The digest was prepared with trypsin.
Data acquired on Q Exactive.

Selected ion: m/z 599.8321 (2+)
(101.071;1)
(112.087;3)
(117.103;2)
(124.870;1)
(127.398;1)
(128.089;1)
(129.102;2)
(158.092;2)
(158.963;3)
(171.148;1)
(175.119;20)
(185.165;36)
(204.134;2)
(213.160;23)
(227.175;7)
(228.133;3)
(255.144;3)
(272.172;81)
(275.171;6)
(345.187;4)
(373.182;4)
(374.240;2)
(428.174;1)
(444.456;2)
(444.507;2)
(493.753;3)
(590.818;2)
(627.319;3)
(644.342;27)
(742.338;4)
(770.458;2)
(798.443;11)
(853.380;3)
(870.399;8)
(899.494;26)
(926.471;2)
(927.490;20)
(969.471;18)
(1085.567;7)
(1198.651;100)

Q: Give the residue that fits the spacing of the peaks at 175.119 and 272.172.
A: The difference is 97.053, which corresponds to proline (P), residue mass 97.053.

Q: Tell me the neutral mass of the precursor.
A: A neutral mass of 1197.650 Da follows from (m/z − 1.00728) × 2.

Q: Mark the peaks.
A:
101.07 → imm Q
112.09 → imm R-NH3
158.09 → y1-NH3
175.12 → y1
185.17 → a2
213.16 → b2
228.13 → int. VQ
255.14 → y2-NH3
272.17 → y2
373.18 → int. SRE
493.75 → y8 2+
590.82 → parent-H2O 2+
627.32 → y5-NH3
644.34 → y5
742.34 → y6-NH3
798.44 → b7
870.40 → y7-NH3
899.49 → a8
927.49 → b8
969.47 → y8-NH3
1085.57 → y9
1198.65 → parent

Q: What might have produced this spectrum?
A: IVVQDSREPR (99%)

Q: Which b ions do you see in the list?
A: b2, b7 and b8.

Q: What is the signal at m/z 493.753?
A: Identity of m/z 493.753: y8 2+ - the last 8 residues (VQDSREPR), charge 2+.